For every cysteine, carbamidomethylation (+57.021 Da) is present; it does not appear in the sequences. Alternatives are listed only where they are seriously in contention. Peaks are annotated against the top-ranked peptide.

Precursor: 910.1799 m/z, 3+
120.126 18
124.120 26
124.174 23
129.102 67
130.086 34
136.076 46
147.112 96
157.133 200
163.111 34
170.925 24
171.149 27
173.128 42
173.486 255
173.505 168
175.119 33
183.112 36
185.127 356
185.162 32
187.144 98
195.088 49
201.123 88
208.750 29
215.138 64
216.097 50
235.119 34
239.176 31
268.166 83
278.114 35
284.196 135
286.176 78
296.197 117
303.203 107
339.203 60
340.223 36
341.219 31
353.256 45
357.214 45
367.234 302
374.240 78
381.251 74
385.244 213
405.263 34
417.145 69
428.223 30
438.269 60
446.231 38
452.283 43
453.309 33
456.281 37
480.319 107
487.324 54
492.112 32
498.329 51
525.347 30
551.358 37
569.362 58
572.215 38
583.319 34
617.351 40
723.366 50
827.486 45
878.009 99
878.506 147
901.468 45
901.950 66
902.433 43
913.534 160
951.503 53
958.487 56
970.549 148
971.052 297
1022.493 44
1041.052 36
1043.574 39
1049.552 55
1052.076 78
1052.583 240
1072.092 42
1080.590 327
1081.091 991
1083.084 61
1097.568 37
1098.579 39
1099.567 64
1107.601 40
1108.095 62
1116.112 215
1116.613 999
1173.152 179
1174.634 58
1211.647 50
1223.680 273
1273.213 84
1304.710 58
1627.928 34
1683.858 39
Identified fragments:
- 147.112: y_1 +K
- 303.203: y_3 +GV
- 374.240: y_4 +A
- 487.324: y_5 +L
- 913.534: y_9
- 827.486: y_15++
- 878.009: y_16++ +T
- 970.549: y_18++ +NA
- 1052.076: y_19++ +Y
- 1080.590: y_20++ +G
- 1116.112: y_21++ +A
- 185.127: b_2 +AI
- 284.196: b_3 +V
- 385.244: b_4 +T
- 498.329: b_5 +L
- 569.362: b_6 +A
- 1304.710: b_13
- 129.102: y_1-H2O
- 130.086: y_1-NH3
- 286.176: y_3-NH3
- 357.214: y_4-NH3
- 1043.574: y_19-NH3++
- 1072.092: y_20-NH3++
- 1107.601: y_21-NH3++
- 367.234: b_4-H2O
- 480.319: b_5-H2O
- 551.358: b_6-H2O
- 157.133: a_2
- 341.219: internal-LAGV
- 136.076: imm. Y
- 878.506: y_16++ isotope
- 971.052: y_18++ isotope
- 1108.095: y_21-NH3++ isotope
ID: AIVTLAGYNATTQEILRPSELLAGVK (almost certain)
PTMs: none
Chemical formula: C122H206N32O38
Intensity explained: 40%
Protein match: Nck-associated protein 1-like (Nckap1l, Q8K1X4)
Residues: 720-745
Species: Mus musculus

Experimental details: This sample is of Mus musculus origin. Proteolysis: trypsin. Fragmentation by HCD; spectra measured on Orbitrap Fusion Lumos.